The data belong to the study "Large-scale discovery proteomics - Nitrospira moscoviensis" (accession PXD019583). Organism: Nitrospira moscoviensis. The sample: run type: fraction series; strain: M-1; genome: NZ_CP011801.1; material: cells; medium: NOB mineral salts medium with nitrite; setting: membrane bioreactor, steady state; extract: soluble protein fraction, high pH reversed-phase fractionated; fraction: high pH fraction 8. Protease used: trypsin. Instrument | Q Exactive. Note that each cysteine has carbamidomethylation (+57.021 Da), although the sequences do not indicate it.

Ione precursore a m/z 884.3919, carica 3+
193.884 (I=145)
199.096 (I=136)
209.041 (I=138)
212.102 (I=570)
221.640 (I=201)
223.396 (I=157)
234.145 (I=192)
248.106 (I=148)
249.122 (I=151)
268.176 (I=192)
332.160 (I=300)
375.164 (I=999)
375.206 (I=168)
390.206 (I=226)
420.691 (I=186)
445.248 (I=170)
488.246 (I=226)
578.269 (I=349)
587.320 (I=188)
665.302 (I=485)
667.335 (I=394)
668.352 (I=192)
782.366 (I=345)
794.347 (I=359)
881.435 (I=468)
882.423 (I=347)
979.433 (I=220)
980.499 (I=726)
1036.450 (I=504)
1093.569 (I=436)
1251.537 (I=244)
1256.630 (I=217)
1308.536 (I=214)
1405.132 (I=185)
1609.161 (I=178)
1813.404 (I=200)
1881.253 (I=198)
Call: FTTIM[Oxidation]LDNEVYGNTGGQESGMTNR (90%)
Elemental formula: C109H171N31O42S2
Mass error: -3.8 ppm
Intensity explained: 30%
Cleavages seen: 9 of 23
Protein match: 2-oxoacid:ferredoxin oxidoreductase, beta subunit (forB, A0A0K2G8D4)
Location: 150-173
Order taken from the database: F1-T2, T3-Y11, N13-T14, G16-Q17, G20-M21, T22-R24
Identified fragments: b2 = 249.12; b3-H2O = 332.16; y3 = 390.21; b4-H2O = 445.25; y5 = 578.27; y6 = 665.30; y7 = 794.35; y9 = 979.43; y10 = 1036.45; y12 = 1251.54; y13 = 1308.54